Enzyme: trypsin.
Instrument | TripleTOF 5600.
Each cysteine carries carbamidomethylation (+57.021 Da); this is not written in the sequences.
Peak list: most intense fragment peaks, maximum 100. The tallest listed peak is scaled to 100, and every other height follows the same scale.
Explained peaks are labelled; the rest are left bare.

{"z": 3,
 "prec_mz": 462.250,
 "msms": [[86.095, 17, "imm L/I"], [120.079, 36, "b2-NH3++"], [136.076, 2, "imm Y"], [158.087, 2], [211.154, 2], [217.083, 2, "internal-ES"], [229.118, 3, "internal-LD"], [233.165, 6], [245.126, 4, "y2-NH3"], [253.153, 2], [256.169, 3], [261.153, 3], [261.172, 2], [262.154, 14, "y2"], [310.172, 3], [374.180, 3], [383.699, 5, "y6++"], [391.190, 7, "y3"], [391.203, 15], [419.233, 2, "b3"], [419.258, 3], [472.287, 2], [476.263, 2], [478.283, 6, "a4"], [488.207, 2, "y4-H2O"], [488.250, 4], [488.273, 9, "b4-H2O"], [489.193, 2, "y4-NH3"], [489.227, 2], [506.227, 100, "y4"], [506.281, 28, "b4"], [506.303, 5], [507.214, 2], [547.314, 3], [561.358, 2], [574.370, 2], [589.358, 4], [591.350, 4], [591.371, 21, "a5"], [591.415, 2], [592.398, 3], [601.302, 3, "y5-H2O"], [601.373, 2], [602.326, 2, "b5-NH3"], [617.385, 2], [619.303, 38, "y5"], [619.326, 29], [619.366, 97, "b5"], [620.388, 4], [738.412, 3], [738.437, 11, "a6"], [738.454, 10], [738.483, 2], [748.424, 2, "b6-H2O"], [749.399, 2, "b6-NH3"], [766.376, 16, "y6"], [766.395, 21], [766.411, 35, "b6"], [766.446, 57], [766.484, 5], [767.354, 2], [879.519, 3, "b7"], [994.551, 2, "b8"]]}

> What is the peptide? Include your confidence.
RVYSLFLDESR (99%)

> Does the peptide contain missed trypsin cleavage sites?
The chain stayed uncut after R1, which makes 1.

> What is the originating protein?
RuvB-like 2 (RUVBL2, Q9Y230), residues 428 to 438.

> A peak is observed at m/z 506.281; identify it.
m/z 506.281 is labelled b4, which refers to the first 4 residues (RVYS), charge 1+.